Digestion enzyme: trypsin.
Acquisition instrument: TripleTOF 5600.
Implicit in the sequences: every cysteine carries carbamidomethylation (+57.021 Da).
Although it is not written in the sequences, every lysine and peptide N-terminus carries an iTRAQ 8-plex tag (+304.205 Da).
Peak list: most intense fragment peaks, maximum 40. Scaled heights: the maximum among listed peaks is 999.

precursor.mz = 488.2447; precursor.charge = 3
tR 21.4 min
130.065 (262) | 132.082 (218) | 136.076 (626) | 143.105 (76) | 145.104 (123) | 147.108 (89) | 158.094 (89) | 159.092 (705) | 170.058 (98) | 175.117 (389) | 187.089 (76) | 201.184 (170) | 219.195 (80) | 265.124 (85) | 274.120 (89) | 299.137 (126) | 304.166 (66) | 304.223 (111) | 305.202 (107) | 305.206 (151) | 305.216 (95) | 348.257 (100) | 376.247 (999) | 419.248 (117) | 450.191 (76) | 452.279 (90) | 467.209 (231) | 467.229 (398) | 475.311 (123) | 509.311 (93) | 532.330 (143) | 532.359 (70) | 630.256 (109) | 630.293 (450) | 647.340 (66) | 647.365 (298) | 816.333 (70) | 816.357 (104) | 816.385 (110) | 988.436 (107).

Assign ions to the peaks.
175.117 -> y1; 304.166 -> y2; 467.229 -> y3; 630.293 -> y4; 816.357 -> y5; 988.436 -> y7; 376.247 -> b1; 475.311 -> b2; 532.330 -> b3; 647.365 -> b4; 158.094 -> y1-NH3; 450.191 -> y3-NH3; 348.257 -> a1; 136.076 -> immonium Y; 159.092 -> immonium W; 305.216 -> cleaved tag

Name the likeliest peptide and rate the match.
{"AVGDWYYER": 0.99}

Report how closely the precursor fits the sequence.
The theoretical value, m/z 488.2471, yields a relative error of -5.0 ppm.

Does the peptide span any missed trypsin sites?
No.

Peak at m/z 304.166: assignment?
At m/z 304.166 the ion is y2, which denotes the last 2 residues (ER), charge 1+.